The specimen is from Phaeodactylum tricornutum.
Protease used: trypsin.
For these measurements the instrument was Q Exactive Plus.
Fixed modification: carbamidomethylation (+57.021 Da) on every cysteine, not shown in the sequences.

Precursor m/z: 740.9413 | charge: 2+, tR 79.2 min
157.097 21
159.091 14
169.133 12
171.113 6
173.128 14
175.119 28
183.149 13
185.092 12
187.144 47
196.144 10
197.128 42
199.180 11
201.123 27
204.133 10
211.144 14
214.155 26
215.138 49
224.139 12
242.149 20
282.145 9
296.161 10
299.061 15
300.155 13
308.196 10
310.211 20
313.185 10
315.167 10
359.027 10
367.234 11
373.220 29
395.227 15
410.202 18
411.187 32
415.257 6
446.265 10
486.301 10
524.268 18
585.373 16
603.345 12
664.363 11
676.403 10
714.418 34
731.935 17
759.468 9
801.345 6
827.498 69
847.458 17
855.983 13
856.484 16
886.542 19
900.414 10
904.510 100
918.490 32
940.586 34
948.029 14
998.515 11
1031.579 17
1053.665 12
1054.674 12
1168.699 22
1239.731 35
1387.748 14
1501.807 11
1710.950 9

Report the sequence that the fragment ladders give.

The precursor sits at m/z 740.9413 with charge 2+, so the neutral mass is 1479.868 Da.

y series (read from the C-terminus; start 19.018, water plus a proton):
y1 175.119: +156.101 = R
y3 373.220: +198.101 = maybe P + T; order not shown
y4 486.301: +113.081 = L/I
y5 585.373: +99.072 = V
y6 714.418: +129.045 = E
y7 827.498: +113.080 = L/I
y8 940.586: +113.088 = L/I
y9 1053.665: +113.079 = L/I
y10 1168.699: +115.034 = D
y11 1239.731: +71.032 = A
Delta mass, final y ion to intact peptide (MH+): 241.14 = maybe L/I + Q; order not shown

With a proton (1.007) as the starting point, the b ladder from the N-terminus reads:
b2 242.149: +241.142 = maybe L/I + Q; order not shown
b3 313.185: +71.036 = A

The steps fix [241.142 Da]ADLLLEVL[198.101 Da]R, where a mass stands for residues that they leave open. L = Leu or Ile.

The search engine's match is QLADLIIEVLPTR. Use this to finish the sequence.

241.142 = QL (calculated 241.143)
198.101 = PT (calculated 198.100)
Total: 1479.866 Da calculated, 1479.868 Da from the precursor.

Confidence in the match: 0.99
Assignments: y1 (175.119), a2 (214.155), b2-18 (224.139), b2 (242.149), b3-17 (296.161), int LAD (300.155), int VLP (310.211), b3 (313.185), y3 (373.220), b4-18 (410.202), b4-17 (411.187), y4 (486.301), b5-17 (524.268), y5 (585.373), y6 (714.418), precursor-18(2+) (731.935), y7 (827.498), y8 (940.586), y9 (1053.665), y9 isotope (1054.674), y10 (1168.699), y11 (1239.731)